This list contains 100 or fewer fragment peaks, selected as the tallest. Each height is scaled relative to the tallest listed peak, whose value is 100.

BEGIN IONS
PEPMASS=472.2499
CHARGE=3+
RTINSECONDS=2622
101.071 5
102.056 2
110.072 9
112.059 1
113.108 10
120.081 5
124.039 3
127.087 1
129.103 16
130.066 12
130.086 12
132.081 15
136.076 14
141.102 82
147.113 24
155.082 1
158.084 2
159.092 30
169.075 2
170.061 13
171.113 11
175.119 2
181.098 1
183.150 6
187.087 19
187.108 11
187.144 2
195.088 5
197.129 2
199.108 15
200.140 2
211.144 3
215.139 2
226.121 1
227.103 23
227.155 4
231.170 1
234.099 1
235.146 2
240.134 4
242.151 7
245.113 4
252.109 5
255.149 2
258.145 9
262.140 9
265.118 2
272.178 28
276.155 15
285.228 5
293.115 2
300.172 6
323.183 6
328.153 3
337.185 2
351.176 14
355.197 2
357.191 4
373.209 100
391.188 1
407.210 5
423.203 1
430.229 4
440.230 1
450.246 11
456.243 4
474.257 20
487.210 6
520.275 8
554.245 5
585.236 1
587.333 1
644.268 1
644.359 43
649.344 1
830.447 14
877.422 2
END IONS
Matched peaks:
147.113,y1 +K
262.140,y2 +D
391.188,y3 +E
554.245,y4 +Y
195.088,b2 +HG
252.109,b3 +G
351.176,b4 +V
450.246,b5 +V
649.344,b7 +AQ
129.103,y1-H2O
130.086,y1-NH3
245.113,y2-NH3
187.087,y3-H2O^2+
877.422,y7-NH3
234.099,b3-H2O
373.209,b8-NH3^2+
323.183,a4
101.071,Imm-Q
102.056,Imm-E
110.072,Imm-H
136.076,Imm-Y
Possible identities:
- HGGVVAQLVYEDK [99%]
Modified residues: none | Chemical formula: C63H99N17O20 | Monoisotopic mass: 1413.7252 Da | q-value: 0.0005 | Precursor neutral mass: 1413.728 Da

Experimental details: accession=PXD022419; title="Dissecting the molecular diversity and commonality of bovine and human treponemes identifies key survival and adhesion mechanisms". enzyme=trypsin. What were the spectra measured on? Q Exactive.